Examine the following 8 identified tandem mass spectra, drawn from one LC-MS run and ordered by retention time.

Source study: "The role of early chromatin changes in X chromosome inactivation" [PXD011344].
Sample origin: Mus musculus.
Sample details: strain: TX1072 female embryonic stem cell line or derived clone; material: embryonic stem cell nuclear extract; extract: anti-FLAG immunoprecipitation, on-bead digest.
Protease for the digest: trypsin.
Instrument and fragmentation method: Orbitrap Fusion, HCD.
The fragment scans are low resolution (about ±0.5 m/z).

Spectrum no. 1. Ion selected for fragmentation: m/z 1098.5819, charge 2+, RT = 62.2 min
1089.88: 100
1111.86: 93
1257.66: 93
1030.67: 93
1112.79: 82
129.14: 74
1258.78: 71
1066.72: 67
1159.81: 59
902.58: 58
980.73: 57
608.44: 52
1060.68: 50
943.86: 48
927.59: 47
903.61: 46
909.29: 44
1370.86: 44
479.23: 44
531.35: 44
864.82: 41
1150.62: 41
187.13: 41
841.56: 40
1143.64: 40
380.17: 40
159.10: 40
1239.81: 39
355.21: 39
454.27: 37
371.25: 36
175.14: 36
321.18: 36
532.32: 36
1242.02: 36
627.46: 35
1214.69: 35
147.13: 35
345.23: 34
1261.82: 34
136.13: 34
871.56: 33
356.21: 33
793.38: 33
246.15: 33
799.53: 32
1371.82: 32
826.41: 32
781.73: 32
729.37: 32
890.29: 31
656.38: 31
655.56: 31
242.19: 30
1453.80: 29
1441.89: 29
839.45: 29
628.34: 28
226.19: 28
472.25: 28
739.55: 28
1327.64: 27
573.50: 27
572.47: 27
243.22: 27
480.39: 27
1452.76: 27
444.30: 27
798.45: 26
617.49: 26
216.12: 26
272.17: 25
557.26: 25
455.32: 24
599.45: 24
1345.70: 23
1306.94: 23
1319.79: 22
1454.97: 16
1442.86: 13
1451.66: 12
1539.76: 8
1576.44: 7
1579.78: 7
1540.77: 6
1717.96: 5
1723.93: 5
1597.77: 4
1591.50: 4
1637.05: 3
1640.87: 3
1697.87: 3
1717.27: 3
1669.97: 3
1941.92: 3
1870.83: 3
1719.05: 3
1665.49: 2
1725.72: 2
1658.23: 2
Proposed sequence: YSEVFEAINITNNEKVVVK [confident]
Bond coverage: 12 of 18 | Measured neutral mass: 2195.149 Da
Assignments: [(129.14, "y1-H2O"), (147.13, "y1"), (246.15, "y2"), (345.23, "y3"), (380.17, "b3"), (444.30, "y4"), (479.23, "b4"), (572.47, "y5"), (798.45, "a7 or y7-NH3"), (826.41, "b7"), (909.29, "y16++"), (1030.67, "y9"), (1089.88, "parent-H2O++"), (1143.64, "y10"), (1257.66, "y11"), (1258.78, "y11 13C"), (1370.86, "y12"), (1371.82, "y12 13C"), (1441.89, "y13"), (1442.86, "y13 13C"), (1717.96, "y15"), (1719.05, "y15 13C")]

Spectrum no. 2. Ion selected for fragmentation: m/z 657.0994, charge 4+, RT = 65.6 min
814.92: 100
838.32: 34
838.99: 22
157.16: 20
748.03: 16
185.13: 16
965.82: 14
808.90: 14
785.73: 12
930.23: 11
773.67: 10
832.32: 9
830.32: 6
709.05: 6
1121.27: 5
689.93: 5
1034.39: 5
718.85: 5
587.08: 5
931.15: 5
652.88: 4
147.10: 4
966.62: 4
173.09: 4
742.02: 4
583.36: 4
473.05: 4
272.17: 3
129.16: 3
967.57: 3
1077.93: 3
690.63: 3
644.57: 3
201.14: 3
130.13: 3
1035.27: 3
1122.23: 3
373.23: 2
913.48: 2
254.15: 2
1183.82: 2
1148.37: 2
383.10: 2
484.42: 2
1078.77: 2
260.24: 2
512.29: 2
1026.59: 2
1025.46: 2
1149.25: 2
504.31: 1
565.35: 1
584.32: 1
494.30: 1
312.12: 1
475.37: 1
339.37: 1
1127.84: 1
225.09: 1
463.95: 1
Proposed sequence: LASLSSHAAELEEDLDTARKDLIK [confident]
Bond coverage: 12 of 23 | Measured neutral mass: 2624.368 Da
Assignments: [(129.16, "y1-H2O"), (147.10, "y1"), (157.16, "a2"), (185.13, "b2"), (254.15, "b3-H2O"), (272.17, "b3"), (373.23, "y3"), (587.08, "y10++"), (644.57, "y11++"), (652.88, "parent-H2O++++"), (689.93, "y18+++"), (709.05, "y12++"), (748.03, "y20+++"), (773.67, "y13++"), (785.73, "y21+++"), (808.90, "y22-NH3+++ or y22-H2O+++"), (814.92, "y22+++"), (832.32, "b16-H2O++ or y23-H2O+++"), (838.32, "b9 or y23+++"), (930.23, "y16++"), (965.82, "y17++"), (1121.27, "y20++")]

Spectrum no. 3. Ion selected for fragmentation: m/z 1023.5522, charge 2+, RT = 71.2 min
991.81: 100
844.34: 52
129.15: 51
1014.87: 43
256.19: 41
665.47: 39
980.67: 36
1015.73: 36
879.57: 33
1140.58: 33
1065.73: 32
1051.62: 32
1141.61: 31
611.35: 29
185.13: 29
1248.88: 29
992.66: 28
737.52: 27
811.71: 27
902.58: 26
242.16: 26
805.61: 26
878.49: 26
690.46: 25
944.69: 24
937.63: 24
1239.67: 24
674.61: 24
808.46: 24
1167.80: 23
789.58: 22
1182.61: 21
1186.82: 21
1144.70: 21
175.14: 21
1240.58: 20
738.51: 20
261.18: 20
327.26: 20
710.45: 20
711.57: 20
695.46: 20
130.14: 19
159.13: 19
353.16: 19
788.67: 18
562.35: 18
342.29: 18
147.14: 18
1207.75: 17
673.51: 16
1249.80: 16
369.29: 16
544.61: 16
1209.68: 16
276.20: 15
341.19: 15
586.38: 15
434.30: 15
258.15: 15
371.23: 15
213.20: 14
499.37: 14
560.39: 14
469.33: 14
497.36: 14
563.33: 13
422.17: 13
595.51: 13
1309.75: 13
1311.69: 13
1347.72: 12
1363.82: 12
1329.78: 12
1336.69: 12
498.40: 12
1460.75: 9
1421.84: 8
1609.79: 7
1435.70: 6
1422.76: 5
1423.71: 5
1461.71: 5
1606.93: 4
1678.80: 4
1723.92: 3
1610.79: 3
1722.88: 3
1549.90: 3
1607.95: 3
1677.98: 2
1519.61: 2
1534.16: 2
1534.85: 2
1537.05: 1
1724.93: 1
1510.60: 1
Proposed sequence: LAALADQWQFLVQKSAEK [fairly confident]
Bond coverage: 12 of 17 | Measured neutral mass: 2045.090 Da
Assignments: [(129.15, "y1-H2O"), (147.14, "y1"), (159.13, "W immonium"), (185.13, "b2"), (256.19, "b3"), (258.15, "y2-H2O"), (276.20, "y2"), (341.19, "a4"), (369.29, "b4"), (422.17, "b5-H2O"), (434.30, "y4"), (562.35, "y5"), (665.47, "b7-H2O"), (673.51, "y11-H2O++ or y6-NH3"), (690.46, "y6"), (789.58, "y7"), (902.58, "y8"), (1014.87, "parent-H2O++"), (1144.70, "b10"), (1239.67, "b11-H2O"), (1240.58, "b11-H2O 13C"), (1363.82, "y11"), (1606.93, "y13"), (1607.95, "y13 13C"), (1677.98, "y14")]

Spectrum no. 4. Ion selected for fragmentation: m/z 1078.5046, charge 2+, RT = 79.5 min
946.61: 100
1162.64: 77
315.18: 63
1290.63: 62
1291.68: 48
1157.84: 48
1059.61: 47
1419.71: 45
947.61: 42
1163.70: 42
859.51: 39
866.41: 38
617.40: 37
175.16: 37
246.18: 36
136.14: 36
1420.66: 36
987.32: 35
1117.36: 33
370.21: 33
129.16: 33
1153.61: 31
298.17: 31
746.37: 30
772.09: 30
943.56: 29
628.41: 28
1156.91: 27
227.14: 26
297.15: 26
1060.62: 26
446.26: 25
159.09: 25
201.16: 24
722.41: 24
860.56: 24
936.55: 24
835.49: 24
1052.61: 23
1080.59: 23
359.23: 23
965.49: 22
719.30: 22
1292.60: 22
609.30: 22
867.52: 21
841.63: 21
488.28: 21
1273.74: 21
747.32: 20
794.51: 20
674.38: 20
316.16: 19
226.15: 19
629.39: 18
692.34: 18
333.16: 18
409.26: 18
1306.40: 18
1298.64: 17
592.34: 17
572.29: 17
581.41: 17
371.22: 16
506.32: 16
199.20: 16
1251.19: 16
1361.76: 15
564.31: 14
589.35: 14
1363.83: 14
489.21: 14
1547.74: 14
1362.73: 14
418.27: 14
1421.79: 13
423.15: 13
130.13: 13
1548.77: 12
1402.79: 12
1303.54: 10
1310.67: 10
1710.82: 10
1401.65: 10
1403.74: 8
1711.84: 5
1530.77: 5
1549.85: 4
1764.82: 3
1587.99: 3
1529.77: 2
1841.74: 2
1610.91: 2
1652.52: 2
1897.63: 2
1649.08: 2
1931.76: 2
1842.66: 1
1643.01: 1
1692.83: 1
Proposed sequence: LSNMYQEQCISLEEELAR [confident]
Bond coverage: 16 of 17 | Measured neutral mass: 2154.995 Da
Assignments: [(136.14, "Y immonium"), (175.16, "y1"), (201.16, "b2"), (246.18, "y2"), (297.15, "b3-H2O"), (298.17, "b3-NH3"), (315.18, "b3"), (359.23, "y3"), (418.27, "a4"), (446.26, "b4"), (488.28, "y4"), (581.41, "a5"), (592.34, "b5-NH3"), (609.30, "b5"), (617.40, "y5"), (719.30, "b6-H2O"), (746.37, "y6"), (859.51, "y7"), (860.56, "y7 13C"), (866.41, "b7"), (867.52, "b7 13C"), (946.61, "y8"), (947.61, "y8 13C"), (1059.61, "y9"), (1060.62, "y9 13C"), (1162.64, "y10"), (1163.70, "y10 13C"), (1273.74, "y11-NH3"), (1290.63, "y11"), (1291.68, "y11 13C"), (1419.71, "y12"), (1420.66, "y12 13C"), (1529.77, "y13-H2O"), (1530.77, "y13-NH3"), (1547.74, "y13"), (1548.77, "y13 13C"), (1692.83, "y14-H2O"), (1710.82, "y14"), (1711.84, "y14 13C"), (1841.74, "y15"), (1842.66, "y15 13C")]

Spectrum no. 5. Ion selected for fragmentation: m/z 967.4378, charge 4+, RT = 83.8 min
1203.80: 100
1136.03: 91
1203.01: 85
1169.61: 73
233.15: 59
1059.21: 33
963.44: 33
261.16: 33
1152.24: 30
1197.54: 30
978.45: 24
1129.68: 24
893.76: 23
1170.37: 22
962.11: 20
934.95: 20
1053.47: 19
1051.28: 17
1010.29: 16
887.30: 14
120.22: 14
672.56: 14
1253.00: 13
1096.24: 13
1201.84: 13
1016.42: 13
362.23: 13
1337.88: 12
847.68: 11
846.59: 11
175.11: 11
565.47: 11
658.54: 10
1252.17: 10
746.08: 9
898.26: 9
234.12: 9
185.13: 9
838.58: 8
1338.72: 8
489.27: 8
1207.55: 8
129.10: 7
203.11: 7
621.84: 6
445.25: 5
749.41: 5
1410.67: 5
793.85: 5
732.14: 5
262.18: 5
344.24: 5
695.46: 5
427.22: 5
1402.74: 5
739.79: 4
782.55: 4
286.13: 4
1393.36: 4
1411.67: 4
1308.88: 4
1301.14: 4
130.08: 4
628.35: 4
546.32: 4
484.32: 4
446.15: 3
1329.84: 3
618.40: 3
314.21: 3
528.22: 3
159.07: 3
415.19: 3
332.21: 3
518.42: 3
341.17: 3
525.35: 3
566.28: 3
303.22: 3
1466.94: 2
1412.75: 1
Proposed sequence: LFTTTEQDEQGSKVSDFFDQSSFLHNEMEWQR [confident]
Bond coverage: 19 of 31 | Measured neutral mass: 3865.722 Da
Assignments: [(120.22, "F immonium"), (159.07, "W immonium"), (175.11, "y1"), (233.15, "a2"), (261.16, "b2"), (286.13, "y2-NH3"), (303.22, "y2"), (344.24, "b3-H2O"), (362.23, "b3"), (445.25, "b4-H2O"), (489.27, "y3"), (546.32, "b5-H2O"), (565.47, "y8++"), (618.40, "y4"), (621.84, "y9++"), (749.41, "y5"), (782.55, "y12++"), (846.59, "y13++"), (934.95, "y23+++"), (1016.42, "y25+++"), (1051.28, "y16++"), (1059.21, "y26+++"), (1129.68, "y8 or y28-H2O+++"), (1152.24, "y18++"), (1169.61, "y29+++"), (1201.84, "y19++"), (1203.01, "y30+++"), (1252.17, "y31+++"), (1337.88, "y22++")]

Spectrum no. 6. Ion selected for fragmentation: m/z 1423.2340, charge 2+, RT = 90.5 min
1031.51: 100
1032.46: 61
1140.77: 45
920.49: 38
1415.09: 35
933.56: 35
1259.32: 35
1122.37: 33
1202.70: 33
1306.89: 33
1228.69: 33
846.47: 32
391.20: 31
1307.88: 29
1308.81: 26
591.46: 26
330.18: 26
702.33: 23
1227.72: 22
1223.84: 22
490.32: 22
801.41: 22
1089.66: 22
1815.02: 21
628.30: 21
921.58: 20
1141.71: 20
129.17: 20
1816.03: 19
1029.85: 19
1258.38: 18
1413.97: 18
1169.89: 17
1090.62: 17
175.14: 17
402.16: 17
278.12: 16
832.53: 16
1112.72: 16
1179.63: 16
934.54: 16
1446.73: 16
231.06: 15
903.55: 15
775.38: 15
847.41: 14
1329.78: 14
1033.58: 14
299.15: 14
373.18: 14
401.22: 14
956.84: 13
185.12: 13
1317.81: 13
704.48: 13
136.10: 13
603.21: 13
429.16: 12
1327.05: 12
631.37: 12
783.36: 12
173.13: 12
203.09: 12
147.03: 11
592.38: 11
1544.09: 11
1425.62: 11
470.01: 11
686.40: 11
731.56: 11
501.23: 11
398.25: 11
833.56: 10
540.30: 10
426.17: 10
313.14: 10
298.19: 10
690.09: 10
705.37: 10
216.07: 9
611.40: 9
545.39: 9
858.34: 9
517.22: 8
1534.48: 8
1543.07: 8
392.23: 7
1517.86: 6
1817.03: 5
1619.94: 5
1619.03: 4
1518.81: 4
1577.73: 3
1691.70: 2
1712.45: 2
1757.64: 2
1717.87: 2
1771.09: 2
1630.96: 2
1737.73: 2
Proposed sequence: MVVASDKDGQPVTAEDLGVTGALTVLMK [confident]
Bond coverage: 24 of 27 | Measured neutral mass: 2844.453 Da
Assignments: [(129.17, "y1-H2O"), (147.03, "y1"), (203.09, "a2"), (231.06, "b2"), (278.12, "y2"), (330.18, "b3"), (373.18, "a4 or y3-H2O"), (391.20, "y3"), (392.23, "y3 13C"), (401.22, "b4"), (490.32, "y4"), (591.46, "y5"), (592.38, "y5 13C"), (603.21, "b6"), (686.40, "y6-H2O"), (704.48, "y6"), (775.38, "y7"), (832.53, "y8"), (833.56, "y8 13C"), (846.47, "b8"), (847.41, "b8 13C"), (903.55, "b9"), (933.56, "y9"), (934.54, "y9 13C"), (1031.51, "b10"), (1032.46, "b10 13C"), (1089.66, "y11"), (1090.62, "y11 13C"), (1122.37, "y22++"), (1179.63, "y23++"), (1202.70, "y12"), (1227.72, "b12"), (1317.81, "y13"), (1415.09, "parent-NH3++"), (1446.73, "y14"), (1517.86, "y15"), (1518.81, "y15 13C"), (1619.03, "y16"), (1619.94, "y16 13C"), (1717.87, "y17"), (1815.02, "y18"), (1816.03, "y18 13C")]

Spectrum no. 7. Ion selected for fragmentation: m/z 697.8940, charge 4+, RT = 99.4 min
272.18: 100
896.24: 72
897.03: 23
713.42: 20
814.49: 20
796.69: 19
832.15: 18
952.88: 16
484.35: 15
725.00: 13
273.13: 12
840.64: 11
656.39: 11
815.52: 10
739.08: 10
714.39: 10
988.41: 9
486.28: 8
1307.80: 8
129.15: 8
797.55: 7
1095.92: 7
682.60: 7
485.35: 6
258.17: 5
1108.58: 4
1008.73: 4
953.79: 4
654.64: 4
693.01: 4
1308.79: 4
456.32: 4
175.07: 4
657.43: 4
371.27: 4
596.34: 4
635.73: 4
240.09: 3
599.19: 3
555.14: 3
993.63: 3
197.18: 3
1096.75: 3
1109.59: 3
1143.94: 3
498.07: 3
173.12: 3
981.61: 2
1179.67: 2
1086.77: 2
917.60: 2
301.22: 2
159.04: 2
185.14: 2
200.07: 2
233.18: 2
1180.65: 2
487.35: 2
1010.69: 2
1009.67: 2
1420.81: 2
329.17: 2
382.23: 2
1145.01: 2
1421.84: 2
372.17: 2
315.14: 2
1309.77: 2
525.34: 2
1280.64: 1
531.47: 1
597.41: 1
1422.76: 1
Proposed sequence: KELIPAEEALRLLDAQLATGGIVDPR [confident]
Bond coverage: 15 of 25 | Measured neutral mass: 2787.547 Da
Assignments: [(175.07, "y1"), (240.09, "b2-H2O"), (258.17, "b2"), (272.18, "y2"), (371.27, "b3"), (484.35, "b4"), (485.35, "b4 13C"), (486.28, "y4"), (487.35, "y4 13C"), (656.39, "y6"), (657.43, "y6 13C"), (682.60, "b12++"), (713.42, "y7"), (714.39, "y7 13C"), (739.08, "b13++"), (796.69, "b14++"), (814.49, "y8"), (815.52, "y8 13C"), (832.15, "b15++"), (896.24, "b16++"), (952.88, "b17++"), (988.41, "b18++"), (1086.77, "b21-H2O++"), (1108.58, "y11-H2O"), (1179.67, "y12-H2O"), (1307.80, "b25++")]

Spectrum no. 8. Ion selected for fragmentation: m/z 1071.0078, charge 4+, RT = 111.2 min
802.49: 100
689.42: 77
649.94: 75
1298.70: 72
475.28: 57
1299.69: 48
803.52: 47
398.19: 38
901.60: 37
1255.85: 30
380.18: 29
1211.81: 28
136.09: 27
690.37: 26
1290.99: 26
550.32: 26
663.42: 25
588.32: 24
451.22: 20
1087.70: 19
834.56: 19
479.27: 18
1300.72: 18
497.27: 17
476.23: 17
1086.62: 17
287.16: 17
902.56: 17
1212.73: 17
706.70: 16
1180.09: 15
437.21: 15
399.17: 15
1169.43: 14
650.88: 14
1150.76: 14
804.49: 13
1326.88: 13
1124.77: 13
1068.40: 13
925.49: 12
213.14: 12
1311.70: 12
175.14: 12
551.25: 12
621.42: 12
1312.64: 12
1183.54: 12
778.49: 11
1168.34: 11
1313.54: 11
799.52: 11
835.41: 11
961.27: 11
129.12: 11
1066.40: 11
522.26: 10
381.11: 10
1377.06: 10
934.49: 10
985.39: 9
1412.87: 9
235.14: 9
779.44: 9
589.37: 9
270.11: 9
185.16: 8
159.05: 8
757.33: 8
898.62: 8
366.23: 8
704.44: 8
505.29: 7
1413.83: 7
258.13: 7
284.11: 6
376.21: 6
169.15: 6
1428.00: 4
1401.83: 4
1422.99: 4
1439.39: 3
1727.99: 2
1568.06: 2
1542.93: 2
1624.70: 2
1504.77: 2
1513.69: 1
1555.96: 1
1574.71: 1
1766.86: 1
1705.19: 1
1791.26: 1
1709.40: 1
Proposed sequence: LCYVALDFEQEM(ox)ATAASSSSLEKSYELPDGQVITIGNER [confident]
Bond coverage: 21 of 38 | Measured neutral mass: 4280.002 Da
Assignments: [(136.09, "Y immonium"), (175.14, "y1"), (287.16, "y2-NH3"), (380.18, "b3"), (381.11, "b3 13C"), (451.22, "y8++ or a4"), (475.28, "y4"), (476.23, "y4 13C"), (479.27, "b4"), (550.32, "b5"), (551.25, "b5 13C"), (588.32, "y5"), (589.37, "y5 13C"), (649.94, "y12++"), (663.42, "b6"), (689.42, "y6"), (690.37, "y6 13C"), (706.70, "y13++"), (778.49, "b7"), (802.49, "y7"), (803.52, "y7 13C"), (901.60, "y8"), (902.56, "y8 13C"), (925.49, "b8"), (1086.62, "y10"), (1124.77, "y20++"), (1168.34, "y21++"), (1211.81, "y22++"), (1290.99, "y24++"), (1298.70, "y12"), (1299.69, "y12 13C"), (1311.70, "b11"), (1312.64, "b11 13C"), (1377.06, "y26++")]